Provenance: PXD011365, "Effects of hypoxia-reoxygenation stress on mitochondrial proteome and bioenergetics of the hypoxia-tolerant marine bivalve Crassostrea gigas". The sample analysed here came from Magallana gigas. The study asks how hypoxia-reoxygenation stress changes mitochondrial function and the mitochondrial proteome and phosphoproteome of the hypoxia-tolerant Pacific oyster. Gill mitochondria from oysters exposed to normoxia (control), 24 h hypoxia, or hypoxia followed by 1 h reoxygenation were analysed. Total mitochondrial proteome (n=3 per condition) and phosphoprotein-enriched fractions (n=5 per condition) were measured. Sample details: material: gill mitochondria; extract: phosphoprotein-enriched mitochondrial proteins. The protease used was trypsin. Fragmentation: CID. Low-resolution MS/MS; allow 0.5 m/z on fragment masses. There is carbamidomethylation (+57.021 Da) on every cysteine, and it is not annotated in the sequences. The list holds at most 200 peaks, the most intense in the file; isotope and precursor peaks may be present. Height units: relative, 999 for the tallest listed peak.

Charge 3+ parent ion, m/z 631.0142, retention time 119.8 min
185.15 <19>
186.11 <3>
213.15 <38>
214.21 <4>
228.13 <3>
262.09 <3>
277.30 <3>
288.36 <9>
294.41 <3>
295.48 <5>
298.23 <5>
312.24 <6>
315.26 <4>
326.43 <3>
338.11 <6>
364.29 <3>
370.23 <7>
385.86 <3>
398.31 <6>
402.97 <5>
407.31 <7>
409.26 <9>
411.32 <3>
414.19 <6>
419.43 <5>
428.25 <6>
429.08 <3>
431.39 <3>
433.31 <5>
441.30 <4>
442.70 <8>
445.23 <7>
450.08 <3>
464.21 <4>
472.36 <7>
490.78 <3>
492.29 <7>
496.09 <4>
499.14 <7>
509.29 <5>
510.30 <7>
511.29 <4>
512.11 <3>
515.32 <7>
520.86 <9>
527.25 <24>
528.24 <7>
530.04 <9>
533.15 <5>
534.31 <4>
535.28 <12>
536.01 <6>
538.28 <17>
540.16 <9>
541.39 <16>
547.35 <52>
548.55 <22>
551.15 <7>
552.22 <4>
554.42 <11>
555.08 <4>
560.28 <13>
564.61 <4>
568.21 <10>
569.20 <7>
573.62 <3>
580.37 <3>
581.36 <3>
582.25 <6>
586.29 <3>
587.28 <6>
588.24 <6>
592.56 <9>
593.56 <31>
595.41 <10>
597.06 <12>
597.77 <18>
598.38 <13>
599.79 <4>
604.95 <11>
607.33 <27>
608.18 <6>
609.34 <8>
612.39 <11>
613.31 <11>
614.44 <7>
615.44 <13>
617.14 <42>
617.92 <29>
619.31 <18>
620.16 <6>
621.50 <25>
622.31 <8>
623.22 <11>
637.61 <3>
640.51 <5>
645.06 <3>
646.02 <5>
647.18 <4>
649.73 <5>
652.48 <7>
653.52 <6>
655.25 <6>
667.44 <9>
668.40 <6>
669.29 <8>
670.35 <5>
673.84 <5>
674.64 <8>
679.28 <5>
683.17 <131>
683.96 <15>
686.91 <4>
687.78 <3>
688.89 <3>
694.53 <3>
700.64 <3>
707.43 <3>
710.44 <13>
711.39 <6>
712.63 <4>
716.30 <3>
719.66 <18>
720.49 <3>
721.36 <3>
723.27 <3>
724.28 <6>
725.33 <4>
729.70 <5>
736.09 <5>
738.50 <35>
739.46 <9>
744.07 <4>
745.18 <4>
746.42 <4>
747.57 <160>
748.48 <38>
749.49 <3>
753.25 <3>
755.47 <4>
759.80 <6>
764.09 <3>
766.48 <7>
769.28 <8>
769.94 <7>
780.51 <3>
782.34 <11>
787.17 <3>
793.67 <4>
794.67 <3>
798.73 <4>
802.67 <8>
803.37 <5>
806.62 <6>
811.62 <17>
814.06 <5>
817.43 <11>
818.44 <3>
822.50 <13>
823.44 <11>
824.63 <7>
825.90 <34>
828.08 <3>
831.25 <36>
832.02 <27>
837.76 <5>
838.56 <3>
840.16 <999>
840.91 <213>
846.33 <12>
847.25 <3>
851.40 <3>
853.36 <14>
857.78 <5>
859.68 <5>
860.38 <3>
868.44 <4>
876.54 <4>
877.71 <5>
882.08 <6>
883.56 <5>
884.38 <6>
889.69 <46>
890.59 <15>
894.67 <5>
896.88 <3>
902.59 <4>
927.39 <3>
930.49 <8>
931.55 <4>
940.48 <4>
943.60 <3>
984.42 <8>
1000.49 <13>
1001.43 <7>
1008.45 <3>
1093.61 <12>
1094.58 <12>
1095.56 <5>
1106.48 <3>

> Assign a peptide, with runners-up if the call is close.
IVGQEIGTPLTDILEHR
Certainty: 99%
Could also be: none

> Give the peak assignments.
y9^2 (547.35), y12^2 +IGT (683.17), y13^2 +E (747.57), y15^2 +GQ (840.16), y16^2 +V (889.69), y16^3 (593.56), b2 +IV (213.15), b5 +GQE (527.25), y13-H2O^2 (738.50), b5 13C (528.24)